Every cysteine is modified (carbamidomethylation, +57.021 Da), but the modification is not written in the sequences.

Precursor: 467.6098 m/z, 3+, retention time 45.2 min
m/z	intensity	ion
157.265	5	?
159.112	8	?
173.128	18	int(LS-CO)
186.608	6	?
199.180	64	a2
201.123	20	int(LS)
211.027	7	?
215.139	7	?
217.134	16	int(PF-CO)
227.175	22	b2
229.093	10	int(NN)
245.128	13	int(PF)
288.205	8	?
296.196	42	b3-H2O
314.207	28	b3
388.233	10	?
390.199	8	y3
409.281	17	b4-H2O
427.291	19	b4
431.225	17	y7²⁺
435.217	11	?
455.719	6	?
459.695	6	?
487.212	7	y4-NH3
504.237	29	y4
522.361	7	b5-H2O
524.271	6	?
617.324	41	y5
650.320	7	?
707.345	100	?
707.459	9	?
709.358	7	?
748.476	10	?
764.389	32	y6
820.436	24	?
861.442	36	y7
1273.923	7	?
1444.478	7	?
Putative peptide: ILSLLPFLNNEK 99%
Modifications: none; Calculated mass: 1399.8075 Da; Error: +0.0 ppm; Explained intensity: 64%; Bond coverage: 8 of 11; Protein match: Small ribosomal subunit protein bS18c (rps18, Q3C1K7); Precursor neutral mass: 1399.808 Da; Order not fixed by the main ion series: N10-K12

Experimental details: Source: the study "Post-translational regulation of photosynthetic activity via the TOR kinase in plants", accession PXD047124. Species sampled: Nicotiana benthamiana. Sample conditions: material: leaf; treatment: biotin labelling; time: 2 h; extract: streptavidin enrichment of biotinylated proteins. Digestion: trypsin. Mass spectrometer: Q Exactive. Fragmentation method: HCD.